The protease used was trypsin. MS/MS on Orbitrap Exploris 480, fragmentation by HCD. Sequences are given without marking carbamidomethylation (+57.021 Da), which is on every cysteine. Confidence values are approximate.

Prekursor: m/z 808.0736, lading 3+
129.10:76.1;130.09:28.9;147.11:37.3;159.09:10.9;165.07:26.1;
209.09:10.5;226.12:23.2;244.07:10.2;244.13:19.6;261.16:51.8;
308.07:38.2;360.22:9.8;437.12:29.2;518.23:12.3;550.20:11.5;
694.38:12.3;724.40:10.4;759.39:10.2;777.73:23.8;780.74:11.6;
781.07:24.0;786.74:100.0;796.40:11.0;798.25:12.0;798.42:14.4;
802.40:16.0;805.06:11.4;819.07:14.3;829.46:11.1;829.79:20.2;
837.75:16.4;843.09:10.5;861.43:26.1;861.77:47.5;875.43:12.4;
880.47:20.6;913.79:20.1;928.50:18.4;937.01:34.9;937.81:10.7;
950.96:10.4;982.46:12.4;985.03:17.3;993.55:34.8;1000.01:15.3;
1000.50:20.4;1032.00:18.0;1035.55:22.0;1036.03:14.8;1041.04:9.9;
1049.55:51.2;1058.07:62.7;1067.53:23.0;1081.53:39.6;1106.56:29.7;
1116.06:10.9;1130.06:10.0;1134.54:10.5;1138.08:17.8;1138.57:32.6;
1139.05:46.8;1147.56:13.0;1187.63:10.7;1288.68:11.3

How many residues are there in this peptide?
Its length is 20 residues.

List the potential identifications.
M[+15.9949]CEIITRDVTNSELREVVNK
Confidence: 99%

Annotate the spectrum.
129.10 y1-18 | 130.09 y1-17 | 147.11 y1 | 244.07 b2-64 | 244.13 y2-17 | 261.16 y2 | 308.07 b2 | 360.22 y3 | 437.12 b3 | 518.23 b8(2+) | 550.20 b4 | 694.38 y12(2+) | 786.74 prec-64(3+) | 802.40 prec-17(3+) | 880.47 y15(2+) | 928.50 y16-17(2+) | 937.01 y16(2+) | 982.46 b16(2+) | 985.03 y17-17(2+) | 993.55 y17(2+) | 1032.00 b17(2+) | 1058.07 y18(2+) | 1081.53 b18(2+) | 1138.08 y19(2+) | 1138.57 y19(2+) iso1 | 1187.63 y10 | 1288.68 y11

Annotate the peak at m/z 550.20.
Assignment for m/z 550.20: b4, i.e. the first 4 residues (MCEI), charge 1+.

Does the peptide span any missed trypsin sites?
It contains 2, located after R7 and R15.

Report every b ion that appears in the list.
b2, b3, b4, b8, b16, b17 and b18.